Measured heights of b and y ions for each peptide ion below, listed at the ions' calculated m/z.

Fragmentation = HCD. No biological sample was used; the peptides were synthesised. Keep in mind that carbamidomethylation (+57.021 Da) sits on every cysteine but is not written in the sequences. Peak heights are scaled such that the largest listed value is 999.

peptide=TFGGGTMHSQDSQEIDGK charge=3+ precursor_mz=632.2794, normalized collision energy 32
147.113; 78 y1+
204.134; 288 y2+
249.123; 261 b2+
306.145; 30 b3+
319.161; 260 y3+
432.245; 119 y4+
561.288; 62 y5+
622.281; 150 y11++
687.801; 39 y12++
689.346; 12 y6+
738.325; 50 y13++
766.836; 53 y14++
776.378; 88 y7+
795.347; 104 y15++
823.857; 999 y16++
891.405; 50 y8+
897.392; 79 y17++
1019.464; 40 y9+
1106.496; 160 y10+
1243.555; 81 y11+

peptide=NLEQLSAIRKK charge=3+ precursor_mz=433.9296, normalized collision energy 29
147.113; 111 y1+
228.134; 202 b2+
275.208; 38 y2+
308.219; 32 y5++
351.735; 200 y6++
357.177; 52 b3+
408.277; 204 y7++
431.309; 93 y3+
472.306; 411 y8++
485.235; 14 b4+
536.827; 999 y9++
544.393; 145 y4+
593.369; 285 y10++
615.430; 224 y5+
702.462; 690 y6+
815.546; 422 y7+
943.605; 49 y8+

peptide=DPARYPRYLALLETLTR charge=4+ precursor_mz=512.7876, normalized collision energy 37
175.119; 273 y1+
195.129; 25 y3++
213.087; 44 b2+
245.653; 45 y4++
276.167; 399 y2+
389.251; 376 y3+
428.725; 55 b7++
490.298; 918 y4+
510.257; 52 b8++
566.799; 177 b9++
602.317; 999 b10++
619.341; 743 y5+
658.859; 959 b11++
715.401; 268 b12++
723.427; 65 y12++
732.425; 125 y6+
779.922; 86 b13++
1203.627; 30 b10+

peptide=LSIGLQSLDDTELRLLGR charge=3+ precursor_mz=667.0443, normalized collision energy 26
175.119; 3 y1+
201.123; 140 b2+
232.140; 2 y2+
314.207; 11 b3+
364.250; 15 y6++
371.229; 100 b4+
428.772; 3 y7++
458.309; 2 y4+
479.296; 53 y8++
484.313; 50 b5+
536.809; 49 y9++
594.323; 116 y10++
612.372; 33 b6+
650.865; 113 y11++
694.381; 511 y12++
699.404; 6 b7+
758.410; 539 y13++
814.952; 203 y14++
843.463; 999 y15++
900.005; 234 y16++
943.521; 165 y17++
957.584; 9 y8+
1042.542; 3 b10+
1072.611; 3 y9+

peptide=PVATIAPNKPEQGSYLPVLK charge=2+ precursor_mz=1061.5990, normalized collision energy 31
147.113; 75 y1+
197.128; 332 b2+
260.197; 307 y2+
268.166; 444 b3+
369.213; 442 b4+
456.318; 999 y4+
482.297; 218 b5+
553.334; 351 b6+
569.402; 96 y5+
732.465; 49 y6+
764.430; 44 b8+
777.402; 68 b15++
785.435; 122 y14++
820.954; 103 y15++
833.944; 74 b16++
876.519; 69 y8+
892.525; 76 b9+
928.020; 49 y17++
963.538; 74 y18++
1004.578; 42 y9+
1230.673; 265 y11+
1358.768; 74 y12+
1390.733; 43 b14+
1553.796; 97 b15+
1569.864; 482 y14+
1640.901; 203 y15+
1666.880; 204 b16+

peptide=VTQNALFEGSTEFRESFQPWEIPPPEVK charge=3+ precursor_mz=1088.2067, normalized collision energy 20
246.181; 46 y2+
329.182; 52 b3+
443.225; 82 b4+
514.262; 234 b5+
569.329; 56 y5+
596.324; 356 y10++
627.346; 219 b6+
660.353; 50 y11++
666.382; 999 y6+
774.414; 91 b7+
779.466; 64 y7+
903.457; 142 b8+
908.509; 76 y8+
919.975; 48 y15++
960.479; 60 b9+
993.510; 167 y16++
1036.490; 386 b18++
1047.510; 86 b10+
1058.031; 43 y17++
1108.555; 93 y18++
1152.071; 116 y19++
1180.582; 408 y20++
1191.641; 422 y10+
1242.577; 149 b21++
1245.103; 526 y21++
1299.119; 319 b22++
1318.637; 663 y22++
1347.645; 76 b23++
1375.179; 446 y23++
1410.698; 169 y24++
1467.719; 213 y25++

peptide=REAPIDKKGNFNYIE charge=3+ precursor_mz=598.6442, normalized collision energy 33
148.060; 341 y1+
227.624; 76 b4++
261.145; 255 y2+
284.166; 7 b5++
286.151; 47 b2+
341.680; 16 b6++
357.188; 521 b3+
424.208; 11 y3+
454.241; 124 b4+
469.775; 37 b8++
498.285; 20 b9++
555.307; 51 b10++
567.325; 174 b5+
628.841; 149 b11++
682.352; 409 b6+
685.862; 559 b12++
767.394; 999 b13++
810.447; 124 b7+
823.936; 86 b14++
938.542; 35 b8+
984.479; 10 y8+
1256.675; 8 b11+

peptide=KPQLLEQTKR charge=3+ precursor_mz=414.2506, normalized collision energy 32
175.119; 669 y1+
177.610; 10 b3++
202.634; 78 y3++
226.155; 214 b2+
266.664; 55 y4++
303.214; 300 y2+
331.185; 80 y5++
354.214; 244 b3+
387.727; 146 y6++
404.262; 889 y3+
444.269; 201 y7++
467.298; 818 b4+
508.298; 171 y8++
532.320; 942 y4+
556.825; 999 y9++
580.382; 456 b5+
661.363; 938 y5+
709.424; 233 b6+
774.447; 738 y6+
837.483; 27 b7+
887.531; 924 y7+
1015.589; 240 y8+

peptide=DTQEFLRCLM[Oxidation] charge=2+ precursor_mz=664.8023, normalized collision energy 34
166.053; 988 y1+
217.082; 347 b2+
279.137; 206 y2+
345.140; 195 b3+
354.680; 17 y5++
428.214; 51 y6++
439.168; 139 y3+
445.722; 34 b7++
474.183; 352 b4+
595.269; 852 y4+
621.251; 88 b5+
708.353; 783 y5+
734.336; 24 b6+
855.422; 999 y6+
890.437; 235 b7+
984.464; 767 y7+
1050.467; 199 b8+
1112.523; 159 y8+
1163.551; 152 b9+

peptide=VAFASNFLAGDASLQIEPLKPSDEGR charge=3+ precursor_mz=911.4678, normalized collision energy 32
171.113; 198 b2+
175.119; 37 y1+
232.140; 109 y2+
318.181; 268 b3+
361.183; 253 y3+
389.218; 71 b4+
394.698; 13 y7++
476.250; 13 b5+
499.767; 51 y9++
563.242; 14 y5+
564.288; 20 y10++
590.293; 49 b6+
620.830; 29 y11++
660.295; 747 y6+
684.859; 49 y12++
737.362; 62 b7+
741.402; 47 y13++
784.918; 68 y14++
788.390; 126 y7+
820.436; 161 y15++
850.446; 19 b8+
877.950; 54 y16++
901.474; 35 y8+
906.460; 358 y17++
941.979; 410 y18++
998.521; 999 y19++
998.527; 999 y9+
1072.055; 124 y20++
1127.569; 282 y10+
1129.077; 79 y21++
1129.097; 79 b22++
1164.568; 22 b12+
1172.593; 126 y22++
1208.111; 73 y23++
1240.653; 174 y11+
1281.645; 28 y24++
1317.164; 9 y25++
1368.712; 104 y12+
1481.796; 42 y13+
1568.828; 39 y14+
1639.865; 22 y15+
1811.913; 19 y17+
1882.950; 22 y18+

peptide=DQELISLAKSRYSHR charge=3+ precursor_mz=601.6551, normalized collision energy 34
175.119; 353 y1+
244.093; 660 b2+
312.178; 19 y2+
359.691; 6 y5++
373.135; 433 b3+
399.210; 14 y3+
403.207; 26 y6++
467.254; 47 y7++
486.219; 82 b4+
502.773; 104 y8++
543.295; 4 b10++
559.315; 135 y9++
562.273; 29 y4+
599.304; 7 b5+
602.831; 999 y10++
659.373; 957 y11++
715.915; 668 y12++
746.394; 7 b13++
780.436; 776 y13++
805.406; 8 y6+

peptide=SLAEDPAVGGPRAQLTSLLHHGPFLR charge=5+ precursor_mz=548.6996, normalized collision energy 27
175.119; 30 y1+
201.123; 128 b2+
272.160; 21 b3+
363.706; 30 y6++
432.235; 48 y7++
488.777; 14 y8++
516.230; 69 b5+
588.835; 63 y10++
589.346; 84 y5+
613.283; 132 b6+
615.020; 53 y16+++
634.027; 85 y17+++
639.359; 41 y11++
653.034; 999 y18+++
684.320; 178 b7+
686.057; 283 y19+++
695.901; 21 y12++
726.405; 55 y6+
731.886; 32 b15++
742.087; 157 y21+++
780.429; 97 y22+++
863.464; 18 y7+

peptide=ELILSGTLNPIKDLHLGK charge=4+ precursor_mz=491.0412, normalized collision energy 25
147.113; 84 y1+
243.134; 304 b2+
284.184; 135 y5++
356.218; 116 b3+
469.277; 431 y13+++
498.288; 891 y14+++
510.814; 337 y9++
535.982; 389 y15+++
567.835; 321 y10++
624.377; 164 y11++
674.901; 229 y12++
703.412; 831 y13++
746.928; 999 y14++
803.470; 192 y15++